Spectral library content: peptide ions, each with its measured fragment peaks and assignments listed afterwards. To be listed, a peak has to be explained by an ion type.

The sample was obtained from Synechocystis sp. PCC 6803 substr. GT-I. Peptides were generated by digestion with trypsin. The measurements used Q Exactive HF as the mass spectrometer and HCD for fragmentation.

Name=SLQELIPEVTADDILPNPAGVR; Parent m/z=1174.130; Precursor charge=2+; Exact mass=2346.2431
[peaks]
201.124 [3] b2; 258.109 [7] QE internal; 283.140 [3] NPA internal; 329.182 [5] b3; 371.193 [10] LQE internal; 440.214 [7] b4-H2O; 458.225 [17] b4; 499.299 [4] y5
543.314 [7] a5; 553.298 [12] b5-H2O; 571.309 [26] b5; 656.398 [2] a6; 666.382 [4] b6-H2O; 684.392 [7] b6; 710.394 [17] y7; 823.481 [6] y8
832.436 [3] y16²⁺; 936.563 [6] y9; 1051.591 [6] y10; 1166.615 [3] y11; 1237.656 [4] y12; 1338.696 [12] y13; 1437.769 [3] y14; 1646.851 [3] y16-NH3
1663.867 [100] y16; 1776.950 [7] y17
$$$$
Certainty: 99%

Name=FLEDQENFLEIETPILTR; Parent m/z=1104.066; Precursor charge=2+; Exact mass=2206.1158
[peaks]
175.119 [26] y1; 216.098 [13] DQ-CO internal; 233.165 [31] a2; 243.134 [9] LE internal; 244.093 [24] DQ internal; 261.160 [27] b2; 389.251 [12] y3; 390.202 [9] b3
485.308 [100] y4-NH3; 599.388 [63] y5; 615.273 [9] b5-H2O; 700.435 [47] y6; 762.332 [12] b6; 829.479 [68] y7; 859.350 [9] b7-NH3; 942.561 [57] y8
1006.420 [11] b8-NH3; 1023.442 [13] b8; 1053.599 [9] y9-H2O; 1071.606 [84] y9; 1119.507 [9] b9-NH3; 1184.689 [75] y10; 1331.759 [37] y11; 1445.803 [48] y12
1574.843 [27] y13; 1702.896 [8] y14; 1817.939 [13] y15
$$$$
Certainty: 99%

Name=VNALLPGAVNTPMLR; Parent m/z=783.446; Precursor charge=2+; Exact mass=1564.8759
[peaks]
175.119 [2] y1; 185.128 [2] AL internal; 186.087 [3] NA internal; 199.181 [2] LL-CO internal; 214.119 [9] b2; 217.138 [3] ML-CO internal; 227.175 [4] LL internal; 245.132 [4] ML internal
271.177 [2] y2-NH3; 285.156 [28] b3; 299.171 [11] NAL internal; 370.245 [6] a4; 381.213 [3] b4-NH3; 398.240 [17] b4; 412.255 [11] NALL internal; 483.329 [3] a5
511.325 [3] b5; 516.297 [3] y4; 528.287 [10] y10²⁺; 584.830 [2] y11²⁺; 731.387 [2] y6; 830.454 [2] y7; 901.493 [2] y8; 958.515 [4] y9
1038.545 [2] y10-NH3; 1055.567 [100] y10; 1168.652 [10] y11; 1281.739 [3] y12
$$$$
Certainty: 99%

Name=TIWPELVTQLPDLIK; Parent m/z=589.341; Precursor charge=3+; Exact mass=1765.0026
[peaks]
129.102 [5] y1-H2O; 130.086 [5] y1-NH3; 147.113 [13] y1; 159.092 [51] imm. W; 187.144 [100] y3²⁺; 199.108 [6] PE-CO internal; 201.124 [5] VT internal; 212.103 [4] TQ-H2O internal
213.087 [13] PD internal; 215.139 [25] b2; 227.103 [24] PE internal; 230.114 [22] TQ internal; 260.197 [7] y2; 284.139 [4] WP internal; 293.184 [10] y5²⁺; 326.171 [31] LPD internal
340.187 [35] PEL internal; 343.197 [4] TQL internal; 373.281 [13] y3; 401.218 [9] b3; 404.750 [5] y7-H2O²⁺; 413.182 [13] WPE internal; 439.255 [28] PELV internal; 488.308 [5] y4
498.271 [6] b4; 526.266 [9] IWPE internal; 540.301 [4] PELVT internal; 585.361 [89] y5; 627.313 [10] b5; 668.362 [8] PELVTQ internal; 674.397 [4] y12-H2O²⁺; 683.402 [5] y12²⁺
698.445 [41] y6; 712.403 [5] a6; 722.386 [6] b6-H2O; 740.398 [20] b6; 776.441 [4] y13²⁺; 776.945 [4] y13²⁺ M+1; 808.489 [4] y7-H2O; 809.478 [14] y7-NH3
826.504 [16] y7; 839.468 [7] b7; 927.551 [41] y8; 1026.620 [11] y9; 1139.704 [6] y10; 1268.747 [4] y11; 1365.797 [4] y12
$$$$
Certainty: 99%

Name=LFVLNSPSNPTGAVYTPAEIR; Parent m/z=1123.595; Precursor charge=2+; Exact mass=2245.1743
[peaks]
175.119 [8] y1; 202.082 [4] NS internal; 213.160 [4] VL internal; 228.134 [4] LN internal; 233.165 [11] a2; 261.160 [47] b2; 288.203 [15] y2; 299.135 [8] NSP internal
315.166 [8] LNS internal; 327.203 [6] VLN internal; 360.228 [42] b3; 386.168 [4] NSPS internal; 414.234 [4] VLNS internal; 417.245 [4] y3; 473.312 [6] b4; 474.270 [5] FVLN internal
570.327 [3] b5-NH3; 585.336 [62] y5; 587.355 [5] b5; 637.842 [4] y12²⁺; 657.360 [7] b6-NH3; 674.387 [10] b6; 686.383 [30] y6; 786.906 [9] y15²⁺
830.419 [5] y16²⁺; 830.921 [6] y16²⁺ M+1; 849.447 [38] y7; 948.515 [21] y8; 955.491 [6] b9-NH3; 972.521 [4] b9; 1019.552 [10] y9; 1076.575 [25] y10
1177.620 [9] y11; 1256.662 [4] y12-H2O; 1274.675 [100] y12; 1388.719 [12] y13; 1475.752 [8] y14; 1554.794 [4] y15-H2O; 1572.803 [97] y15; 1659.835 [32] y16
1756.854 [6] y17-NH3; 1773.878 [27] y17; 1886.971 [6] y18
$$$$
Certainty: 99%